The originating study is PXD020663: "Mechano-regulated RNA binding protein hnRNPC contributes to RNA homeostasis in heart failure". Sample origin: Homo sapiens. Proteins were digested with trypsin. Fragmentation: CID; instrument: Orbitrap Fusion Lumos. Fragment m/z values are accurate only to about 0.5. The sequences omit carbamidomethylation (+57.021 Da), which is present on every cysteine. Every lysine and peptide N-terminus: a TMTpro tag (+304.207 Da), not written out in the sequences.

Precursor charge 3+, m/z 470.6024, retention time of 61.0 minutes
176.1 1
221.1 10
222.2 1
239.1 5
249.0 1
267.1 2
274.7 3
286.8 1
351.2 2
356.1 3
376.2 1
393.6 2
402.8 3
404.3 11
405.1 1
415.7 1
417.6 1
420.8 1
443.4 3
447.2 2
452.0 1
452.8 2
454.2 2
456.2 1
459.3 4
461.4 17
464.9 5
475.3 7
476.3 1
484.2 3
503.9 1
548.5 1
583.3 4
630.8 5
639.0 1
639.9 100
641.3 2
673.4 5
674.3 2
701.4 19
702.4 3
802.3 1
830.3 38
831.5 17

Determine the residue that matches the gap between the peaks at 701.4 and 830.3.
Peak-to-peak difference 128.9; matches glutamate (E), residue mass 129.0.

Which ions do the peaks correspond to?
y4	443.4
b1	404.3
b2	475.3
b4	701.4
b5	830.3
b6++	484.2
b8++	583.3
b9++	639.9
y8-H2O++	459.3
a4	673.4
b1 isotope	405.1
b2 isotope	476.3
b4 isotope	702.4
b5 isotope	831.5

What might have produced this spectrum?
VAPEEHPTLL
Reliability: 99%
Other possibilities: none

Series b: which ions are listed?
b1, b2, b4, b5, b6, b8 and b9.